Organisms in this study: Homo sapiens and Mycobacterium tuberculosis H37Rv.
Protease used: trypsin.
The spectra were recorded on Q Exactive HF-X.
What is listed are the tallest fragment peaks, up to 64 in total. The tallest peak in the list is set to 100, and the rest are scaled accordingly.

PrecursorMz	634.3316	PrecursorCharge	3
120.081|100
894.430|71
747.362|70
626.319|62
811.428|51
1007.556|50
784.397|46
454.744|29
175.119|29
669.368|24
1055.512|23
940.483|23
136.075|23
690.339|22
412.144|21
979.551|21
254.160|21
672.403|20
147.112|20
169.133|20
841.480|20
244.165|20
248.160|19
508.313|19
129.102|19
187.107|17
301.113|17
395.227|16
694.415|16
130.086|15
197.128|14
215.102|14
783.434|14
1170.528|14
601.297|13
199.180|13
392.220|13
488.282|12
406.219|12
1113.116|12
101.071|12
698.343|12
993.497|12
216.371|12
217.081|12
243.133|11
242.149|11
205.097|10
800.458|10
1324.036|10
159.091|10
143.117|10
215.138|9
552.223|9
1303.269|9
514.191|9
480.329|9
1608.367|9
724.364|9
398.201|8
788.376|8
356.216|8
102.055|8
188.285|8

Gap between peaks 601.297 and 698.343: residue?
They sit 97.046 apart, and that matches proline (P) (residue mass 97.053).

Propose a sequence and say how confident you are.
TDDLRPIPVFGSDELAR
Reliability: 0.99

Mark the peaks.
175.119 y1; 488.282 y4; 690.339 y6; 747.362 y7; 894.430 y8; 993.497 y9; 217.081 b2; 601.297 b5; 698.343 b6; 811.428 b7; 406.219 b7++; 454.744 b8++; 1007.556 b9; 783.434 a7; 979.551 a9; 480.329 int. LRPI; 102.055 immonium E; 120.081 immonium F
Further peaks fit a co-eluting peptide: QDGQFSVLFTK, charge 2, m/z 635.33; its peaks: 147.112 y1; 248.160 y2; 301.113 b3; 395.227 y3; 508.313 y4; 694.415 y6; 841.480 y7